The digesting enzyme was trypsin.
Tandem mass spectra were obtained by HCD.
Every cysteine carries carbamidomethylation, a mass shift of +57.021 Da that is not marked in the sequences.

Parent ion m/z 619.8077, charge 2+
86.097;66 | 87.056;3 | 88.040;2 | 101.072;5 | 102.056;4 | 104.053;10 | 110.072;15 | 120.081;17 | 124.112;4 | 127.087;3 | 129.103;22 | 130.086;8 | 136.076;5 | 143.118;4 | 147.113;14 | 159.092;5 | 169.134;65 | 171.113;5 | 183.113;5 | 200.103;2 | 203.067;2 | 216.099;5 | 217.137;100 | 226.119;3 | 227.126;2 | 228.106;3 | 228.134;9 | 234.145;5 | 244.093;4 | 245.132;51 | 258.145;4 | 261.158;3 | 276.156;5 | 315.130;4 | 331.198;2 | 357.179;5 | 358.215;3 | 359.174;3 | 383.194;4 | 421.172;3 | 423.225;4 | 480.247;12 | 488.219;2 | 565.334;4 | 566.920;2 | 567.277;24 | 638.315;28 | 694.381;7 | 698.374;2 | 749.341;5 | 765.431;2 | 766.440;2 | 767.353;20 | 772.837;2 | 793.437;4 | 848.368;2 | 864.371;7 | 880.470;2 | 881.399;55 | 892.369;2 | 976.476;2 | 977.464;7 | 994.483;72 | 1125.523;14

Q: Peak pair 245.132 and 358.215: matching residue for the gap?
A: The interval measures 113.083 and matches leucine or isoleucine (L/I), residue mass 113.084.

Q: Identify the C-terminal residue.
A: Residue: lysine (K).

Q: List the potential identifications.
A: IMLNEASGFEK (99%)

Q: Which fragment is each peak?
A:
217.14: a2
994.48: y9
86.10: imm. L/I
881.40: y8
245.13: b2
638.32: y6
567.28: y5
129.10: y1-H2O
767.35: y7
120.08: imm. F
1125.52: y10
147.11: y1
480.25: y4
104.05: imm. M
228.13: internal LN
130.09: y1-NH3
864.37: y8-NH3
977.46: y9-NH3
357.18: internal LNE
276.16: y2
749.34: y7-H2O
216.10: internal ASG
244.09: internal NE
102.06: imm. E
315.13: internal NEA
258.15: y2-H2O
423.23: y3
358.22: b3
87.06: imm. N
421.17: internal SGFE
359.17: internal MLN
976.48: y9-H2O
488.22: internal MLNE

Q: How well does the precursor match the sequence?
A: Calculated m/z 619.8079 implies an error of -0.3 ppm.

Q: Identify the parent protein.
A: DNA excision repair protein ERCC-6 (ERCC6, Q03468), residues 263 to 273.

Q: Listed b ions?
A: b2 and b3.